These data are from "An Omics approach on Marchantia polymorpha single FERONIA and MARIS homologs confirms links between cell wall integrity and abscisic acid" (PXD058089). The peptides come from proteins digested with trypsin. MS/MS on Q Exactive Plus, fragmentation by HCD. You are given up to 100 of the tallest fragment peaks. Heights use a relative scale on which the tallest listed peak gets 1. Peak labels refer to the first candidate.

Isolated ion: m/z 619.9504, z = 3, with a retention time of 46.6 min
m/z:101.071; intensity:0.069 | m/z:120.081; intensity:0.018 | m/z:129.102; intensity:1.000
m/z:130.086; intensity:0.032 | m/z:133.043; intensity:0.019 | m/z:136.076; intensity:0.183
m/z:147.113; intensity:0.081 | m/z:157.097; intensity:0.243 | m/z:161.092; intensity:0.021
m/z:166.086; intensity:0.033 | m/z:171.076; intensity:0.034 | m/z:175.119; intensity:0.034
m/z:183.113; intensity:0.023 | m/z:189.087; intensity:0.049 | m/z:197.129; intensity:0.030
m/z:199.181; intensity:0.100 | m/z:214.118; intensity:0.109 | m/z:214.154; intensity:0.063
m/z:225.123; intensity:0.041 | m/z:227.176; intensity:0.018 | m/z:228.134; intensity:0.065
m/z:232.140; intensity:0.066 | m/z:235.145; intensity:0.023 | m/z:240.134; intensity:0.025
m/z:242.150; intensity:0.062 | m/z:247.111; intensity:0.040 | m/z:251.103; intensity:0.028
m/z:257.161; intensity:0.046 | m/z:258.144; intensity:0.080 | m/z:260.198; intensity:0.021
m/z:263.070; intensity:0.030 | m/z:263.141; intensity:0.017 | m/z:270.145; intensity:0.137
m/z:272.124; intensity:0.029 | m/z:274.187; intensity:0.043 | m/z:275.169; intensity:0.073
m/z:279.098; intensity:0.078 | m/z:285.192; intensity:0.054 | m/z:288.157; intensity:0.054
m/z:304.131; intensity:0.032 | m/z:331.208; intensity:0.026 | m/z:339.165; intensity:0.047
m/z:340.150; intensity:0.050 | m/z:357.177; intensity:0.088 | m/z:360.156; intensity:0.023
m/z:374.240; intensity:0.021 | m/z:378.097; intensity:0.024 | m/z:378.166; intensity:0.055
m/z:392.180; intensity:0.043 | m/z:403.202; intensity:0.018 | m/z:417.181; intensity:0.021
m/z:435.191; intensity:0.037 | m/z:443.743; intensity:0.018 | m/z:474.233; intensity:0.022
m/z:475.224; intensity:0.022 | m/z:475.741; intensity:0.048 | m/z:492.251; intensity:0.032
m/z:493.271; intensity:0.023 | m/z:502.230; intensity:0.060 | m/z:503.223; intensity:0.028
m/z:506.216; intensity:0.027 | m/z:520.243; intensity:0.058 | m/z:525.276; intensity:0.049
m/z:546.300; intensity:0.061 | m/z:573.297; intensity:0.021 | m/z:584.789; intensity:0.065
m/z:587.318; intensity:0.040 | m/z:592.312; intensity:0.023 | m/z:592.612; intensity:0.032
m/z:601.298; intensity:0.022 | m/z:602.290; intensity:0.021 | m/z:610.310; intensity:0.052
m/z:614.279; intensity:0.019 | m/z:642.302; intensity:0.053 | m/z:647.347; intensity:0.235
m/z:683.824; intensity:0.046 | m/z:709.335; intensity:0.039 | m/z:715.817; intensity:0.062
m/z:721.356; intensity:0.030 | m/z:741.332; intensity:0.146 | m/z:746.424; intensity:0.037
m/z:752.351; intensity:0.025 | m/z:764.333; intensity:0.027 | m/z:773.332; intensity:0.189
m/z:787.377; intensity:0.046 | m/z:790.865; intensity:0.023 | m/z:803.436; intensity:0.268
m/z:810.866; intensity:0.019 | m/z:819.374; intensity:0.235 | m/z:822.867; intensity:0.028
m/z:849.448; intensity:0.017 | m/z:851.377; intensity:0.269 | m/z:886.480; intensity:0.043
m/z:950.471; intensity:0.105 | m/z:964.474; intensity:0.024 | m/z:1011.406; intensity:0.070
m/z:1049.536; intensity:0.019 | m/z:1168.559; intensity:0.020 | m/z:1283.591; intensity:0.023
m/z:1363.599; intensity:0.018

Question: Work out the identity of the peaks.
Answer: 129.102 is a2; 851.377 is y15++; 157.097 is b2; 819.374 is y15-CH4SO++; 773.332 is y13++; 741.332 is y13-CH4SO++; 214.118 is b3; 147.113 is y1; 258.144 is y2-NH3; 275.169 is y2; 101.071 is Imm-Q; 584.789 is y10++; 715.817 is y12++; 520.243 is int FDKE; 642.302 is y11++; 257.161 is y2-H2O; 683.824 is y12-CH4SO++; 130.086 is y1-NH3; 721.356 is y6; 272.124 is int GVD; 822.867 is y14++; 764.333 is y13-H2O++; 964.474 is y8; 378.097 is int DM[+15.9949]D; 592.312 is y5; 790.865 is y14-CH4SO++; 1283.591 is y11; 474.233 is y8-NH3++; 374.240 is y3; 1168.559 is y10; 614.279 is precursor-NH3+++; 120.081 is Imm-F; 849.448 is y7

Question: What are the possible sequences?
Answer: GVGVDM[+15.9949]DGFDKEM[+15.9949]AVQK - confident
Probable co-eluting peptide: STVM[+15.9949]GVTSQVGR, 2+, precursor 619.31. Ions: 175.119 is y1; 189.087 is b2; 232.140 is y2; 288.157 is b3; 331.208 is y3; 435.191 is b4; 546.300 is y5; 647.347 is y6; 803.436 is y8; 950.471 is y9; 1049.536 is y10